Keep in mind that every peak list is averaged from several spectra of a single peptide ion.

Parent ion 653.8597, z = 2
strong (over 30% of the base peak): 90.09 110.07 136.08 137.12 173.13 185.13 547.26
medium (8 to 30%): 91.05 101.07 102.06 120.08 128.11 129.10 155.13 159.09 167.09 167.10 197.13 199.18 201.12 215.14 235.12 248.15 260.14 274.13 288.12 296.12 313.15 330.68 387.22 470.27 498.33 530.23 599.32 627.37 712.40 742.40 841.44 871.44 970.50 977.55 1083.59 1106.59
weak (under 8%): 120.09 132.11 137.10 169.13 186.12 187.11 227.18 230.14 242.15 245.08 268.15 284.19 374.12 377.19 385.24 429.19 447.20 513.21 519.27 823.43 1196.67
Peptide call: SIEK(+8.01)ELEWVR(+10.01) - 99%
Mods: a heavy SILAC label on K4 and a heavy SILAC label on R10; Molecular formula: C46[13C]12H93N9[15N]6O18; Bond coverage: 8 of 9; Protein's organism: Escherichia coli
Assignments: 102.06 [E immonium]; 159.09 [W immonium]; 173.13 [a2]; 185.13 [y1]; 201.12 [b2]; 284.19 [y2]; 470.27 [y3]; 599.32 [y4]; 712.40 [y5]; 823.43 [y6-H2O]; 841.44 [y6]; 977.55 [y7]; 1106.59 [y8]

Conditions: Taxon: Escherichia coli. Fragment ions were generated by HCD.